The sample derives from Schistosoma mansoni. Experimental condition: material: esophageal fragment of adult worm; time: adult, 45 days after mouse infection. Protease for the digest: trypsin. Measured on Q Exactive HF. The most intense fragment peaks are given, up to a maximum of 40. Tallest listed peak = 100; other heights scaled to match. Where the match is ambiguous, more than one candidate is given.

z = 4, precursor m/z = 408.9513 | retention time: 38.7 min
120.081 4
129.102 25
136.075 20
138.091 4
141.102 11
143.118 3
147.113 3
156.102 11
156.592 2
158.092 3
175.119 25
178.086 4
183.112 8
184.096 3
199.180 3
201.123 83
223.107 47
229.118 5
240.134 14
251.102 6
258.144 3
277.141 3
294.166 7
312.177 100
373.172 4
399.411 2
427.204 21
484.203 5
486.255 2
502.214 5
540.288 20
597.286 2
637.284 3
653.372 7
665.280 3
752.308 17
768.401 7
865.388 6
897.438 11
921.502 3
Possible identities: {"DLSYEKEDIIDHR": "99%"}
PTMs: none
Molecular formula: C70H109N19O26
Calculated mass: 1631.7791 Da
Precursor error: -1.8 ppm
Intensity explained: 77%
Cleavages seen: 8 of 12
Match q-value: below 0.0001
Protein's organism: Schistosoma mansoni
Order taken from the database: D1-L2, S3-K6
Peak assignments:
120.081 4 unknown
129.102 25 unknown
136.075 20 Imm-Y
138.091 4 unknown
141.102 11 unknown
143.118 3 unknown
147.113 3 unknown
156.102 11 unknown
156.592 2 y2^2+
158.092 3 y1-17
175.119 25 y1
178.086 4 unknown
183.112 8 unknown
184.096 3 unknown
199.180 3 unknown
201.123 83 a2
223.107 47 internal SY-28
229.118 5 b2
240.134 14 internal EK-18
251.102 6 internal SY
258.144 3 internal EK
277.141 3 unknown
294.166 7 y2-18
312.177 100 y2
373.172 4 internal KED
399.411 2 unknown
427.204 21 y3
484.203 5 unknown
486.255 2 internal KEDI
502.214 5 internal EKED
540.288 20 y4
597.286 2 unknown
637.284 3 unknown
653.372 7 y5
665.280 3 unknown
752.308 17 unknown
768.401 7 y6
865.388 6 b7
897.438 11 y7
921.502 3 unknown